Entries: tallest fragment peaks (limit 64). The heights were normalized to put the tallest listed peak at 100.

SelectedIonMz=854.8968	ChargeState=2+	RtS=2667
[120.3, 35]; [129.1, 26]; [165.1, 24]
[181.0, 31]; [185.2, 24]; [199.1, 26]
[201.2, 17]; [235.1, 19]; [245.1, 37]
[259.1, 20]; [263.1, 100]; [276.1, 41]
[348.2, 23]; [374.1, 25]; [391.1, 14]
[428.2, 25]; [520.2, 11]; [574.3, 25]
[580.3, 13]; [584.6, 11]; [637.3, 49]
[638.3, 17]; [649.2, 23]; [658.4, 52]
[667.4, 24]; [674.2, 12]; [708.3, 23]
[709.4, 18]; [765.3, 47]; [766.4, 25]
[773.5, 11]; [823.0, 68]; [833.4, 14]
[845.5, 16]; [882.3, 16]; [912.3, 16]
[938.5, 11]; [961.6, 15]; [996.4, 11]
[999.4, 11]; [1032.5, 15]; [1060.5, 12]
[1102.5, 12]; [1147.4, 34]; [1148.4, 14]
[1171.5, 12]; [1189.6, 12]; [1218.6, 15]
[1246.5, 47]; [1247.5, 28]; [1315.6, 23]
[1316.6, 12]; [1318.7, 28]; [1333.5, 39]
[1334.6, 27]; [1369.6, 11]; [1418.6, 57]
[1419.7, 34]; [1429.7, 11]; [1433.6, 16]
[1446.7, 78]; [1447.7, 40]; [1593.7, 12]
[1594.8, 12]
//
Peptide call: FQDEEVQRDVSIM[Oxidation]P
Certainty: almost certain, 98%
Monoisotopic mass: 1707.7774 Da
Precursor mass error: +1.0 ppm
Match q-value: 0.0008
Specificity: one end was not made by the enzyme
Order not fixed by the main ion series: F1-Q2
Fragment annotation:
  263.1 y2
  833.4 y7
  961.6 y8
  1060.5 y9
  1189.6 y10
  1318.7 y11
  1433.6 y12
  276.1 b2
  391.1 b3
  520.2 b4
  649.2 b5
  1032.5 b8
  1147.4 b9
  574.3 b9 2+
  1246.5 b10
  1333.5 b11
  667.4 b11 2+
  1446.7 b12
  1593.7 b13
  245.1 y2-H2O
  1171.5 y10-H2O
  708.3 y12-H2O 2+
  259.1 b2-NH3
  374.1 b3-NH3
  1315.6 b11-H2O
  1429.7 b12-NH3
  1218.6 a10
  1148.4 b9 iso1
  1247.5 b10 iso1
  1316.6 b11-H2O iso1
  1334.6 b11 iso1
  1447.7 b12 iso1
  1594.8 b13 iso1

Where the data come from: The protease used was trypsin. MS instrument: Orbitrap Fusion | fragmentation: HCD. Expect fragment mass errors of up to 0.5 m/z.